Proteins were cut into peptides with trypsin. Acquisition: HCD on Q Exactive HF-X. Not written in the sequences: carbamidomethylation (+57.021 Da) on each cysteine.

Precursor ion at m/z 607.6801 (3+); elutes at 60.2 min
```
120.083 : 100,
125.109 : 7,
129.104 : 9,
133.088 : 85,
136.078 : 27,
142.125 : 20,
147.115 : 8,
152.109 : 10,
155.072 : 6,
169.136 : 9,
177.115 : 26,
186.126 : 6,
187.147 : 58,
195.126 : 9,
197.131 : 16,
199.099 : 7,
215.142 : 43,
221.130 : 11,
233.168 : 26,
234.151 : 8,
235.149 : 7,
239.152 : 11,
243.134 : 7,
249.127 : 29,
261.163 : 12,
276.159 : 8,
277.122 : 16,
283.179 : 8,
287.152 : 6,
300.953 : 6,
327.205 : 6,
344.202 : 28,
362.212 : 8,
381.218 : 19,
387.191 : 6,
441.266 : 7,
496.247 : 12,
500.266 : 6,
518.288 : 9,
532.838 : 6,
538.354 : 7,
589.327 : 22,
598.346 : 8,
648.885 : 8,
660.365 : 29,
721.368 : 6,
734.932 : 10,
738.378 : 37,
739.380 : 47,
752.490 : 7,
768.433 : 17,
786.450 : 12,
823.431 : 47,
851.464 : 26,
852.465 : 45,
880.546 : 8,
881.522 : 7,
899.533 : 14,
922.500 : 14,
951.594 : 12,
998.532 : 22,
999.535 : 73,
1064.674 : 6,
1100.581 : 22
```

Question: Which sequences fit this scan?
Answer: {"NVKETLTLVYAALEEK": "very high"}

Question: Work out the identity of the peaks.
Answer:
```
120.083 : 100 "?",
125.109 : 7 "?",
129.104 : 9 "y1-18",
133.088 : 85 "?",
136.078 : 27 "Y immonium",
142.125 : 20 "?",
147.115 : 8 "y1",
152.109 : 10 "?",
155.072 : 6 "?",
169.136 : 9 "?",
177.115 : 26 "?",
186.126 : 6 "a2",
187.147 : 58 "?",
195.126 : 9 "?",
197.131 : 16 "?",
199.099 : 7 "?",
215.142 : 43 "?",
221.130 : 11 "?",
233.168 : 26 "?",
234.151 : 8 "?",
235.149 : 7 "?",
239.152 : 11 "?",
243.134 : 7 "?",
249.127 : 29 "?",
261.163 : 12 "?",
276.159 : 8 "y2",
277.122 : 16 "?",
283.179 : 8 "?",
287.152 : 6 "?",
300.953 : 6 "?",
327.205 : 6 "?",
344.202 : 28 "?",
362.212 : 8 "?",
381.218 : 19 "?",
387.191 : 6 "y3-18",
441.266 : 7 "b8-18^2",
496.247 : 12 "?",
500.266 : 6 "?",
518.288 : 9 "y4",
532.838 : 6 "?",
538.354 : 7 "?",
589.327 : 22 "y5",
598.346 : 8 "?",
648.885 : 8 "?",
660.365 : 29 "y6",
721.368 : 6 "?",
734.932 : 10 "?",
738.378 : 37 "?",
739.380 : 47 "?",
752.490 : 7 "?",
768.433 : 17 "b7-18",
786.450 : 12 "b7",
823.431 : 47 "y7",
851.464 : 26 "?",
852.465 : 45 "?",
880.546 : 8 "?",
881.522 : 7 "b8-18",
899.533 : 14 "b8",
922.500 : 14 "y8",
951.594 : 12 "?",
998.532 : 22 "?",
999.535 : 73 "?",
1064.674 : 6 "?",
1100.581 : 22 "?"
```
Likely co-fragmented peptide: LTFLELDFSK/2 at m/z 606.84, with 215.14 b2, 362.21 b3, 381.22 y3, 496.25 y4, 738.38 y6, 851.46 y7, 998.53 y8